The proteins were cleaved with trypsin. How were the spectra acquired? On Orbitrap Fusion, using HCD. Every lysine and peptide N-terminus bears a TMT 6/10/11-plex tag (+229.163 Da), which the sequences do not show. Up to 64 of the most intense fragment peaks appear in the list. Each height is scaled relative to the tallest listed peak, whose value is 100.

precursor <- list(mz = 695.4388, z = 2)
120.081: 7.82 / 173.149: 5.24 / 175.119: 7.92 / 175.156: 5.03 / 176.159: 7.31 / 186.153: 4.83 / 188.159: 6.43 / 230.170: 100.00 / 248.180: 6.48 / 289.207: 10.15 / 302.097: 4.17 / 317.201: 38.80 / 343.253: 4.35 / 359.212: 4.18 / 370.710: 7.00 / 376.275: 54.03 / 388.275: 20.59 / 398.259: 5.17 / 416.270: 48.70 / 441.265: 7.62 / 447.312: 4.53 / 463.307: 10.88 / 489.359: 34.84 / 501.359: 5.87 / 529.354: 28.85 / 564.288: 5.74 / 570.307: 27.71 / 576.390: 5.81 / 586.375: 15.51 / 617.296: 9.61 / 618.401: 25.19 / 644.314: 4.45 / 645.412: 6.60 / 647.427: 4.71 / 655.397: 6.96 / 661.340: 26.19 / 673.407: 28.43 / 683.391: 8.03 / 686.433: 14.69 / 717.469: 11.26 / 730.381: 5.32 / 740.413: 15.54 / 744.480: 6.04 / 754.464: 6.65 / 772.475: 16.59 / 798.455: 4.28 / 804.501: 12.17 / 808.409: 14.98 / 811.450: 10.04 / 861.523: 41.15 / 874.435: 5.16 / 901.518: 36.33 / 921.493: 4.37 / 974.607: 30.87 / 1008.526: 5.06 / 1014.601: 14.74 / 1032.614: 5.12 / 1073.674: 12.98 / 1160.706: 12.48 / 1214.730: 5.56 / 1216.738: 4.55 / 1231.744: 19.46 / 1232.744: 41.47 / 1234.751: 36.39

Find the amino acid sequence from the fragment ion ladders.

Since the precursor at m/z 695.4388 has charge 2+, its neutral mass is 1388.863 Da.

y ladder (C-terminus first), start = water + proton (19.018):
y1 376.275: +357.257 = K(+229.16)
y2 489.359: +113.084 = L/I
y3 618.401: +129.042 = E
y4 717.469: +99.068 = V
y5 804.501: +87.032 = S
y6 861.523: +57.022 = G
y7 974.607: +113.084 = L/I
y8 1073.674: +99.067 = V
How far from the last y ion to MH+? 316.20 = S with the terminal +229.16

Starting from a proton (1.007), the b series reads from the N-terminus:
b1 317.201: +316.194 = S with the terminal +229.16
b2 416.270: +99.069 = V
b3 529.354: +113.084 = L/I
b4 586.375: +57.021 = G
b5 673.407: +87.032 = S
b6 772.475: +99.068 = V
b7 901.518: +129.043 = E
b8 1014.601: +113.083 = L/I
What remains between the final b ion and the whole peptide (MH+, less water)? 357.26 = K(+229.16)

The peptide assignment is SVLGSVELK, for which the calculated mass is 1388.864 Da. Telling L from I takes more than these masses.

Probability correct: 99%
Ions assigned: {"230.17": "cleaved tag", "376.28": "y1", "416.27": "b2", "861.52": "y6", "317.20": "b1", "901.52": "b7", "489.36": "y2", "974.61": "y7", "529.35": "b3", "673.41": "b5", "618.40": "y3", "388.28": "a2", "772.48": "b6", "586.38": "b4", "1014.60": "b8", "686.43": "prec-H2O++", "1073.67": "y8", "804.50": "y5", "717.47": "y4", "289.21": "a1", "655.40": "b5-H2O", "754.46": "b6-H2O", "645.41": "a5", "744.48": "a6", "501.36": "a3", "398.26": "b2-H2O"}